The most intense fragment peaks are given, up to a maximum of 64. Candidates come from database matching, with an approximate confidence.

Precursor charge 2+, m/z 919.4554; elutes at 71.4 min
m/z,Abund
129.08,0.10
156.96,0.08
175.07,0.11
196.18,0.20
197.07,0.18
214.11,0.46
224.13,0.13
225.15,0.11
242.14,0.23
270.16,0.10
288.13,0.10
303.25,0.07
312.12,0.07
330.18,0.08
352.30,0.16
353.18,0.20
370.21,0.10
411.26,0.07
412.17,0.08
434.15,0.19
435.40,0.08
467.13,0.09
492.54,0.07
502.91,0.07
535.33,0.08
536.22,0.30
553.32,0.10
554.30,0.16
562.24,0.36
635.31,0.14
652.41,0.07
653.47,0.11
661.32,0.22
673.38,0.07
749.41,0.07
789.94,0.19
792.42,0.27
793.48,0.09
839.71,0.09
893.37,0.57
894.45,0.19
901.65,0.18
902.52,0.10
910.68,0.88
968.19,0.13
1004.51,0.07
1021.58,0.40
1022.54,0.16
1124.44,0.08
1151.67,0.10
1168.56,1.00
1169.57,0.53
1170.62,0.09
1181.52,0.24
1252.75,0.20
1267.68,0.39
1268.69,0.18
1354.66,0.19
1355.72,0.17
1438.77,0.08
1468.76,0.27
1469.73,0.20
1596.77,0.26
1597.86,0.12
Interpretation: QIQNSVFQTMVQMQR, 0.99
PTMs: none
Precursor error: -0.7 ppm
Explained intensity: 73%
Bond coverage: 13 of 14
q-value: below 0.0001
Identified fragments: y1 175.07 | y2 303.25 | y3 434.15 | y4 562.24 | y5 661.32 | y6 792.42 | y7 893.37 | y8 1021.58 | y9 1168.56 | y10 1267.68 | y11 1354.66 | y12 1468.76 | y13 1596.77 | b2 242.14 | b3 370.21 | y1-18 156.96 | y8-17 1004.51 | y13-18^2 789.94 | b2-18 224.13 | b3-18 352.30 | b3-17 353.18 | b4-17 467.13 | b5-18 553.32 | b5-17 554.30 | b6-18 652.41 | b6-17 653.47 | a2 214.11 | p-18^2 910.68 | y6+i 793.48 | y7+i 894.45 | y8+i 1022.54 | y9+i 1169.57 | y10+i 1268.69 | y11+i 1355.72 | y12+i 1469.73 | y13+i 1597.86

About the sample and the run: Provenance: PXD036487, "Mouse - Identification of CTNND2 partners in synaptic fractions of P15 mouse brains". The analysed material came from Mus musculus. Recorded for this sample: strain: Swiss; material: brain synaptic membrane fraction; time: postnatal day 15. enzyme=trypsin. The measurements used Orbitrap Fusion as the mass spectrometer and HCD for fragmentation. Fragment m/z values are accurate only to about 0.5.